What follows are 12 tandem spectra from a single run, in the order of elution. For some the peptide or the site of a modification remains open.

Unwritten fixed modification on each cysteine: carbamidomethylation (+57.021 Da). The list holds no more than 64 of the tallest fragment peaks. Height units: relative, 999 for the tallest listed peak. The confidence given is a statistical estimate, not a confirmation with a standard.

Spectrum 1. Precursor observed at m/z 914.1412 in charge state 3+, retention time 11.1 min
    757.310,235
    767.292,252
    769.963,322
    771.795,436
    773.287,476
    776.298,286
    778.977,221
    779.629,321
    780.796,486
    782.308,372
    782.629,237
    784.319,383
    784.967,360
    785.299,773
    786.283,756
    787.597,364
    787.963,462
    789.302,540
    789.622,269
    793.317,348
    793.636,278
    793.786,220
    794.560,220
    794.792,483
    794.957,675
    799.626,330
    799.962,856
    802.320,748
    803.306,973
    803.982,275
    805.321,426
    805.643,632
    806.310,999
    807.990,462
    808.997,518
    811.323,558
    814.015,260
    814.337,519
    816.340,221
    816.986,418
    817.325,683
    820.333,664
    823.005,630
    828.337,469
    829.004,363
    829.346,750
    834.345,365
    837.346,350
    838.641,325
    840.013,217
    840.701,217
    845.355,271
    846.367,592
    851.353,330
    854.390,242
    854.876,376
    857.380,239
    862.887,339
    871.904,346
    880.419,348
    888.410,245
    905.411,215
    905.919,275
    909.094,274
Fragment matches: none
Suggested sequence: no peptide assigned

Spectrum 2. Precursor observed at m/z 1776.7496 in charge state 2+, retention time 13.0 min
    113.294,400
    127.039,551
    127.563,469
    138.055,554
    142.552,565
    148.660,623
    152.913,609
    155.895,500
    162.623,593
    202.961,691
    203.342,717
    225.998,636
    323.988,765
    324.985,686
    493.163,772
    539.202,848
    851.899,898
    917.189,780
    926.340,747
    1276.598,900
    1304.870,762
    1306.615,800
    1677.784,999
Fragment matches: none
Suggested sequence: no confident match

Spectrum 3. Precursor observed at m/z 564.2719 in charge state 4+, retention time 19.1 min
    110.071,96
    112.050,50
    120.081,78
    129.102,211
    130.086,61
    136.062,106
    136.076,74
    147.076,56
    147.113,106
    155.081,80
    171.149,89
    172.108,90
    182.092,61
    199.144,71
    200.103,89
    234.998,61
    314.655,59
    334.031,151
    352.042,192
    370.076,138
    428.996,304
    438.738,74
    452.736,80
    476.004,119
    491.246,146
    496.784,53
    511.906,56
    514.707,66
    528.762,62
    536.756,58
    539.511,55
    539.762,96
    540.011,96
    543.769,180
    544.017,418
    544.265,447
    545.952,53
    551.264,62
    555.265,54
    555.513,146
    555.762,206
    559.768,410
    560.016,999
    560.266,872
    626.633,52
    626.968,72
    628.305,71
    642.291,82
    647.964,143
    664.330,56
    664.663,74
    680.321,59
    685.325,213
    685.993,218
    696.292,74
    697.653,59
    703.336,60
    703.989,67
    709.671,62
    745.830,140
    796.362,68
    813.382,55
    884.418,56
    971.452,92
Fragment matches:
mz,ion
147.113,y1+ +K
491.246,y4+ +SQE
628.305,y5+ +H
314.655,y5++
685.325,y6+ +G
813.382,y7+ +Q
884.418,y8+ +A
971.452,y9+ +S
536.756,y10++ +T
647.964,y17+++
200.103,b2+ +QA
129.102,y1-H2O+
130.086,y1-NH3+
796.362,y7-NH3+
182.092,b2-H2O+
452.736,b8-NH3++
172.108,a2+
559.768,prec-H2O++++
560.016,prec-NH3++++
110.071,Imm-H
560.266,prec-NH3++++ iso1
Suggested sequence: QAISIRDHM[Oxidation]NTSAQGHSQEK, 99%
Protein: BLOC-1-related complex subunit 8 (Borcs8, Q9D6Y4); Order taken from the database: Q1-A2, S4-N10, S17-E19

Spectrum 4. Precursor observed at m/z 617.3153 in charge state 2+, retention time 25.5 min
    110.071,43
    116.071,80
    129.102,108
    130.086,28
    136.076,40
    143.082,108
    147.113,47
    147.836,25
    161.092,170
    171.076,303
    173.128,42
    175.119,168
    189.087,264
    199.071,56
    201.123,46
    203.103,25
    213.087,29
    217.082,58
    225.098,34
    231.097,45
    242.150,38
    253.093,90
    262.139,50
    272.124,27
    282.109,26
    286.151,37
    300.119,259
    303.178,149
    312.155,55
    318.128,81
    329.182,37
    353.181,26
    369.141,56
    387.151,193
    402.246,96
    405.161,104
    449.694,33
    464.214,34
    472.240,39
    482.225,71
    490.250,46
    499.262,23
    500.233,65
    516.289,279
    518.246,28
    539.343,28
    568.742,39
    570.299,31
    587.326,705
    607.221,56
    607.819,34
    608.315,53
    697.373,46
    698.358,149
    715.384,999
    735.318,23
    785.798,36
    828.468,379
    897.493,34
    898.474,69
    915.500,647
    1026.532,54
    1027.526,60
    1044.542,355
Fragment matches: none
Suggested sequence: unknown
Some peaks fit a peptide that may have been co-isolated: STESLQANVQR [z=2] - y1+ 175.119, b2+ 189.087, y2+ 303.178, b3+ 318.128, y3+ 402.246, b4+ 405.161, y4+ 516.289, b5+ 518.246, y5+ 587.326, y6+ 715.384, y7+ 828.468, y8+ 915.500, y9+ 1044.542

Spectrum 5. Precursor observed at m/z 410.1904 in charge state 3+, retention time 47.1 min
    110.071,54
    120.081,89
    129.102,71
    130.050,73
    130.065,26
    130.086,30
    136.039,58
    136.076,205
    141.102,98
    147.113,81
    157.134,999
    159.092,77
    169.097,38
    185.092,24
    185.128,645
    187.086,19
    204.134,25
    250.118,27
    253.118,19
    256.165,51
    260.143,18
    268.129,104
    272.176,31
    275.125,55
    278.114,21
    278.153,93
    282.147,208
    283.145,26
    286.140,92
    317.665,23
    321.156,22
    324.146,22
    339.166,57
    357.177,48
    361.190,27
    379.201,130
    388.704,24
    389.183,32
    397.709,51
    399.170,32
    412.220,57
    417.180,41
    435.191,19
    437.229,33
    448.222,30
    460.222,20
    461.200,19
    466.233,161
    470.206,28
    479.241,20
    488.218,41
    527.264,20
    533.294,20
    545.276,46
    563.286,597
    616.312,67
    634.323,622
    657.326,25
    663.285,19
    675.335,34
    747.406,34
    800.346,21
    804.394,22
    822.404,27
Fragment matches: none
Suggested sequence: none found

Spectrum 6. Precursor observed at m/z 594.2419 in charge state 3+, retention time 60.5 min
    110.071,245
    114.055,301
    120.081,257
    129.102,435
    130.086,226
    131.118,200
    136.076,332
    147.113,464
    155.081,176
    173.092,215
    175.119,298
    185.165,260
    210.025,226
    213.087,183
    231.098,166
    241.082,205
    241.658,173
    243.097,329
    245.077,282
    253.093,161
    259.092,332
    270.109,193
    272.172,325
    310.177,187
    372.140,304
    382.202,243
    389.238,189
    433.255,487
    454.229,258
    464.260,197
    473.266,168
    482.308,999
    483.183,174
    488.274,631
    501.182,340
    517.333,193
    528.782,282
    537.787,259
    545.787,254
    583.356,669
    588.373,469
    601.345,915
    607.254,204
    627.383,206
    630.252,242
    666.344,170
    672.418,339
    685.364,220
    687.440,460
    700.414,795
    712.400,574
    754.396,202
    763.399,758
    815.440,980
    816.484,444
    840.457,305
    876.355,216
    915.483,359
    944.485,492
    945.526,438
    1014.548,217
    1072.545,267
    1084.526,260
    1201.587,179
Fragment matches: none
Suggested sequence: not identified

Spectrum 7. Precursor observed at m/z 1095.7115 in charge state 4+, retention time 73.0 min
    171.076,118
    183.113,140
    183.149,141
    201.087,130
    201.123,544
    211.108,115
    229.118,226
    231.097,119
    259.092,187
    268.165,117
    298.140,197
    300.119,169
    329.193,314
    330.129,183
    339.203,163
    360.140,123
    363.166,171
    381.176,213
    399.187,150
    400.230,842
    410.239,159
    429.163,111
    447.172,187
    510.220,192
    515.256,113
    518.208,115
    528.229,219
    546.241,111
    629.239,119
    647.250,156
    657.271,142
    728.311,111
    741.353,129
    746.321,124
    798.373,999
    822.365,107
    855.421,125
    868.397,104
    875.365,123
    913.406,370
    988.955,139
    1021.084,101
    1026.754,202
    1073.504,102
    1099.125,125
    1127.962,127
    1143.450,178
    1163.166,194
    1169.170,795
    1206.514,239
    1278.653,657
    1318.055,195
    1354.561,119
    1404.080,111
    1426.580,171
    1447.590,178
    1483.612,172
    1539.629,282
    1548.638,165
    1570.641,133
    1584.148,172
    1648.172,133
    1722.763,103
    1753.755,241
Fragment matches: none
Suggested sequence: unidentified

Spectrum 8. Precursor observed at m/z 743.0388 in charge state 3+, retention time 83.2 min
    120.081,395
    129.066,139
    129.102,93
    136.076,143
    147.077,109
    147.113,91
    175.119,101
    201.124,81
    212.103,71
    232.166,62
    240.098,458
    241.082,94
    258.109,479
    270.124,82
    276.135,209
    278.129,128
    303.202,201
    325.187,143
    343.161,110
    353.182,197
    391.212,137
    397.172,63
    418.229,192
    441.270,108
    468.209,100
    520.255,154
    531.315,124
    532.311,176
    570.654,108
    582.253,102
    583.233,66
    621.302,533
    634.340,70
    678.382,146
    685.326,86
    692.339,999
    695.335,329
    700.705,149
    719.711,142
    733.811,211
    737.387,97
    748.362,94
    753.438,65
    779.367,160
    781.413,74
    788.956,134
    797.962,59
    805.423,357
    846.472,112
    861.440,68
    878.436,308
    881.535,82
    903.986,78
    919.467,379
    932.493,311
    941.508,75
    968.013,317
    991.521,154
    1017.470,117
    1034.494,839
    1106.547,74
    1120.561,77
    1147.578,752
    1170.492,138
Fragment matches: none
Suggested sequence: unknown

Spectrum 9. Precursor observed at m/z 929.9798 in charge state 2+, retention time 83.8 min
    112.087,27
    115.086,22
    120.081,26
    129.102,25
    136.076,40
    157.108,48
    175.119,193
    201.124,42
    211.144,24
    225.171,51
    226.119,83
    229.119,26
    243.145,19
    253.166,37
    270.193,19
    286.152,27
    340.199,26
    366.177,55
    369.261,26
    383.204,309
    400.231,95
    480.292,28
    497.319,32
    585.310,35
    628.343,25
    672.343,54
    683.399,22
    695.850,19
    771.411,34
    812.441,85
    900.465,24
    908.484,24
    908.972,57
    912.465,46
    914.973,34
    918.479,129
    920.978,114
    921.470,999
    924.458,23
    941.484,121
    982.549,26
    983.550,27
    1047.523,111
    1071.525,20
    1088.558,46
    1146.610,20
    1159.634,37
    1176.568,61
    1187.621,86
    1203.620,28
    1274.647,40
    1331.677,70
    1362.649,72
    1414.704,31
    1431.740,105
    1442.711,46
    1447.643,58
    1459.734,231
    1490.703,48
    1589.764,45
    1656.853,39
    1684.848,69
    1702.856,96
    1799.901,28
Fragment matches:
mz,ion
175.119,y1+ +R
400.231,y3+ +PQ
585.310,y5+ +GQ
672.343,y6+ +S
771.411,y7+ +V
918.479,y8+ +F
1047.523,y9+ +E
1176.568,y10+ +E
1362.649,y11+ +W
1490.703,y12+ +Q
1589.764,y13+ +V
1702.856,y14+ +L
270.193,b2+ +RL
369.261,b3+ +V
497.319,b4+ +Q
683.399,b5+ +W
812.441,b6+ +E
941.484,b7+ +E
1088.558,b8+ +F
1187.621,b9+ +V
1274.647,b10+ +S
1331.677,b11+ +G
1459.734,b12+ +Q
1684.848,b14+ +PQ
157.108,y1-H2O+
286.152,y2-NH3+
383.204,y3-NH3+
900.465,y8-H2O+
253.166,b2-NH3+
480.292,b4-NH3+
924.458,b7-NH3+
1071.525,b8-NH3+
1442.711,b12-NH3+
1159.634,a9+
1431.740,a12+
1656.853,a14+
920.978,prec-H2O++
921.470,prec-NH3++
226.119,internal-QP
112.087,Imm-R-NH3
120.081,Imm-F
Suggested sequence: RLVQWEEFVSGQPQR, 99%
Protein: Biogenesis of lysosome-related organelles complex 1 subunit 5 (Bloc1s5, Q8R015); Order taken from the database: P13-Q14

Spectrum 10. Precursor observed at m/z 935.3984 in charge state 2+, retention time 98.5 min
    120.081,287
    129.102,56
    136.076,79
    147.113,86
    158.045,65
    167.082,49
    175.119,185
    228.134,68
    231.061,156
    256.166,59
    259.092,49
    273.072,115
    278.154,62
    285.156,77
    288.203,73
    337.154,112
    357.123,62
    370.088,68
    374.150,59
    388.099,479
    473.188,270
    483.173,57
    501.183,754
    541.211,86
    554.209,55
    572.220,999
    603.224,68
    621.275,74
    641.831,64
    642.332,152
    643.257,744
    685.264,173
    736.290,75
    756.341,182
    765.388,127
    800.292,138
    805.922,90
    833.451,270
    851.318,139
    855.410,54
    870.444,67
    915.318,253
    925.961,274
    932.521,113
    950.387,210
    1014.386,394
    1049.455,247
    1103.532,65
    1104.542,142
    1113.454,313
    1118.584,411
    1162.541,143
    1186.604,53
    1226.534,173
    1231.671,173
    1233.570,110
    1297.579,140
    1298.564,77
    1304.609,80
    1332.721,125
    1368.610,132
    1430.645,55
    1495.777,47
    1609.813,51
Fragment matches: none
Suggested sequence: unassigned
Some peaks fit a peptide that may have been co-isolated: QMNYTIGEVPISFVDR [z=2] - y1+ 175.119, b3+ 374.150, y7+ 833.451, y8+ 932.521, y10+ 1118.584, y11+ 1231.671, y12+ 1332.721, y13+ 1495.777, y14+ 1609.813

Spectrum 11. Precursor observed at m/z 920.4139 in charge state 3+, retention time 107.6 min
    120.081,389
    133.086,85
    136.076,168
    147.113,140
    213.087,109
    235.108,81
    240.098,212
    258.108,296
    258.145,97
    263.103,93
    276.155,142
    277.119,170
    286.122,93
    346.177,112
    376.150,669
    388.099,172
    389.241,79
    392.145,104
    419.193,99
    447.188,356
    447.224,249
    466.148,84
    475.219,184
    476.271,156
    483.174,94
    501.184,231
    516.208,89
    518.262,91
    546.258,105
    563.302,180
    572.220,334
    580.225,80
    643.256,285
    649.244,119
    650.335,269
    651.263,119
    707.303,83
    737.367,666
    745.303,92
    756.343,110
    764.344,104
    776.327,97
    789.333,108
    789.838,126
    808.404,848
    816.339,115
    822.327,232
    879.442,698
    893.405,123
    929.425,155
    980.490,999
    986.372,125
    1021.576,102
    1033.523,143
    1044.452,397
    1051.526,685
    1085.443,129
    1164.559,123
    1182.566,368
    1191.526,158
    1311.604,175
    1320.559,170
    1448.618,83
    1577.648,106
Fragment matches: none
Suggested sequence: none found

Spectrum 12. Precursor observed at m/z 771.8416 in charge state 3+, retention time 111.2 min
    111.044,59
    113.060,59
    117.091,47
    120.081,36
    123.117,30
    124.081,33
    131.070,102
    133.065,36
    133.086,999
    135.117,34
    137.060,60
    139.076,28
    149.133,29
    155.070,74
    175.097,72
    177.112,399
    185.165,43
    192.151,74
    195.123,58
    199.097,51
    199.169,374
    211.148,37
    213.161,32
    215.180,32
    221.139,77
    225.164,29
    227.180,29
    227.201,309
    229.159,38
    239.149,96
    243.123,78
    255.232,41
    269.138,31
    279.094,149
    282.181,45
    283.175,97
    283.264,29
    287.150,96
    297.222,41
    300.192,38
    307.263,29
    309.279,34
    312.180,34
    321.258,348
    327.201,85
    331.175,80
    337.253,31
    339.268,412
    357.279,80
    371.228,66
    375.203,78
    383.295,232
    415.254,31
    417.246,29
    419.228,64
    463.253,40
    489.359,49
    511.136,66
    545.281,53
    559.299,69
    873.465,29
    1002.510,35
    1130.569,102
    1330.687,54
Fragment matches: none
Suggested sequence: no peptide assigned

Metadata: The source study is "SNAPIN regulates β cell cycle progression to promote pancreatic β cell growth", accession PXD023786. The sample was prepared from Mus musculus. Proteolytic enzyme: trypsin. Fragmentation by HCD; spectra measured on Orbitrap Fusion Lumos.